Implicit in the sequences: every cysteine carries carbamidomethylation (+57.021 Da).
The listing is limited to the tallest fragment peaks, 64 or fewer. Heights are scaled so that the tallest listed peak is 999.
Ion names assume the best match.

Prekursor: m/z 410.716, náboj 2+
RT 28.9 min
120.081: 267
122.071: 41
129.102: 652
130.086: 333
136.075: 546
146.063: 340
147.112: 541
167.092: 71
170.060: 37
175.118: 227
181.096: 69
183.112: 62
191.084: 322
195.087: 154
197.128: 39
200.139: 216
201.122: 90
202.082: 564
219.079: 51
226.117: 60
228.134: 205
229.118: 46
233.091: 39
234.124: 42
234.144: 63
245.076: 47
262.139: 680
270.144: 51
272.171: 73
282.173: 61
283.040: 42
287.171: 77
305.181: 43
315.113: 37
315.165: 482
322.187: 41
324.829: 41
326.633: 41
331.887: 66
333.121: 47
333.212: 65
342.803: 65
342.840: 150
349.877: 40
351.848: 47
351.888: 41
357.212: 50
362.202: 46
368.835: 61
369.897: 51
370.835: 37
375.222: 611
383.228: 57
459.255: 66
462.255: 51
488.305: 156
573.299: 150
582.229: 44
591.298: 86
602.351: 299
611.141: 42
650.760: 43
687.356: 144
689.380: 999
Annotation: 689.380 y6, 262.139 y2, 129.102 y1-H2O, 375.222 y3, 202.082 internal-SN, 147.112 y1, 315.165 internal-SNI, 130.086 y1-NH3, 191.084 a2, 602.351 y5, 200.139 internal-NI-CO, 228.134 internal-NI, 488.305 y4, 201.122 internal-LD-CO, 219.079 b2, 357.212 y3-H2O, 333.121 b3, 229.118 internal-LD, 315.113 b3-H2O
Peptide call: MSNILDK - 0.99
Mods: none
Formula: C34H61N9O12S
Theoretical neutral mass: 819.4160 Da
Share of listed intensity explained: 62%
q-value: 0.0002
Protein: Chitin synthase 1 (CHS1, P08004)
Residues: 656-662
Residues whose order the peaks leave open: none

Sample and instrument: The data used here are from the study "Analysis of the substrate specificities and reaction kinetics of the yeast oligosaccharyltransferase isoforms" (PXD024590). The sample analysed here came from Saccharomyces cerevisiae. Recorded for this sample: strain: BY4742 derivative; material: purified oligosaccharyltransferase complex; genotype: OST3 complex only (ost6 deletion, OST3 overexpression, OST4-1D4 tag); extract: tryptic peptides, EndoH deglycosylated. The protease here was trypsin. The measurements used Q Exactive as the mass spectrometer and HCD for fragmentation.